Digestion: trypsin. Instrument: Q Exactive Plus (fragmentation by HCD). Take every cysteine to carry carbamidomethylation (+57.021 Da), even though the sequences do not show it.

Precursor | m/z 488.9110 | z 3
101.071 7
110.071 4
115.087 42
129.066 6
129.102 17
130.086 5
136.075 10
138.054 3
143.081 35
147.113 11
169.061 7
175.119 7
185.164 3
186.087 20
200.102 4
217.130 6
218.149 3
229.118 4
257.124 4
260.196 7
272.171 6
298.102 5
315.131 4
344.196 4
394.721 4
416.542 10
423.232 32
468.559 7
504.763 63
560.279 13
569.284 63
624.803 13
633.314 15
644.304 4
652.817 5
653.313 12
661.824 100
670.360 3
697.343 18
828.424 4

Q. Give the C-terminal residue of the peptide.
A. That is arginine (R).

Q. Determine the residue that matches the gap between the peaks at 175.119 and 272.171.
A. The observed gap, 97.052, agrees with the residue mass of proline (P), 97.053.

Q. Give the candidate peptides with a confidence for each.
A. {"AAGQEYGTTTGRPR": "99%"}

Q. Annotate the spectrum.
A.
m/z 175.119: y1 +R
m/z 272.171: y2 +P
m/z 344.196: y6^2+
m/z 394.721: y7^2+ +T
m/z 423.232: y8^2+ +G
m/z 504.763: y9^2+ +Y
m/z 569.284: y10^2+ +E
m/z 633.314: y11^2+ +Q
m/z 661.824: y12^2+ +G
m/z 697.343: y13^2+ +A
m/z 143.081: b2 +AA
m/z 200.102: b3 +G
m/z 670.360: y6-17
m/z 828.424: y8-17
m/z 560.279: y10-18^2+
m/z 624.803: y11-17^2+
m/z 652.817: y12-18^2+
m/z 653.313: y12-17^2+
m/z 115.087: a2
m/z 129.066: internal-AG
m/z 186.087: internal-GQ
m/z 257.124: internal-AGQ
m/z 315.131: internal-GQE
m/z 101.071: immonium Q
m/z 136.075: immonium Y

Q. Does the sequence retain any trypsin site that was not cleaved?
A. Missed sites: 0.

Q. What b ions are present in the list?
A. b2 and b3.

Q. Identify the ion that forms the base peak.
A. That's y12^2+ at m/z 661.824, in other words the last 12 residues (GQEYGTTTGRPR), charge 2+.

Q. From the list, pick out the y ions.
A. y1, y2, y6, y7, y8, y9, y10, y11, y12 and y13.